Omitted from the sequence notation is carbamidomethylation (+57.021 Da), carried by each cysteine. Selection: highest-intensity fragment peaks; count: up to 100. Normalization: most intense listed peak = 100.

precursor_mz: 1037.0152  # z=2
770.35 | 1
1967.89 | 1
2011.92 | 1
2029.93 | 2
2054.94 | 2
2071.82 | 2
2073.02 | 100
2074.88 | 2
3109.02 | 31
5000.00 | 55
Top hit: ARPDQSDLPAEYWQIQR
Est. probability: 60%
Peak assignments:
770.35: b7
2073.02: precursor

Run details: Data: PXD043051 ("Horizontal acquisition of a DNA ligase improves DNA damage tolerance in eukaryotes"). Origin (species): Adineta vaga. Protein digestion was performed with trypsin. Instrument used: timsTOF Pro.